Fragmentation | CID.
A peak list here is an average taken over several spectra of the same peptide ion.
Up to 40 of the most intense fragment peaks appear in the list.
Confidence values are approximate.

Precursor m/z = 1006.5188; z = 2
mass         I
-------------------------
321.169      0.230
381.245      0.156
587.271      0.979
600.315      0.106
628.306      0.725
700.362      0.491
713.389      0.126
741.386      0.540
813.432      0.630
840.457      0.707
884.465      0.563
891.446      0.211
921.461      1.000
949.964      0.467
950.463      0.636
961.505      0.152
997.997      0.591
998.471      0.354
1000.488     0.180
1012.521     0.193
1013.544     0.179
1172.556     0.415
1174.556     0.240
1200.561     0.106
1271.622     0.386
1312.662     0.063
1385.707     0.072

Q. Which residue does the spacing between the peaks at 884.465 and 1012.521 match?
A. gap=128.056; residue=glutamine (Q); residue mass=128.059

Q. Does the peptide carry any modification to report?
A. Yes, as follows: carbamidomethylation on C6 and carbamidomethylation on C9.

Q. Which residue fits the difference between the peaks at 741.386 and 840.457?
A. Gap of 99.071 observed, consistent with residue mass 99.068 for valine (V).

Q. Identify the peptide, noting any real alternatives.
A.
- LGPLSC(+57.02)IVC(+57.02)QALLHESSK (prob. 99%)

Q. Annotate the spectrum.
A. y3 = 321.169 | y5 = 587.271 | y6 = 700.362 | y7 = 813.432 | y8 = 884.465 | y9 = 1012.521 | y10 = 1172.556 | y11 = 1271.622 | y16++ = 921.461 | y17++ = 949.964 | b4 = 381.245 | b6 = 628.306 | b7 = 741.386 | b8 = 840.457 | b9 = 1000.488 | b12 = 1312.662 | a6 = 600.315 | a7 = 713.389 | precursor-NH3++ = 997.997 | y17++ iso1 = 950.463

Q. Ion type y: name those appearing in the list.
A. y3, y5, y6, y7, y8, y9, y10, y11, y16 and y17.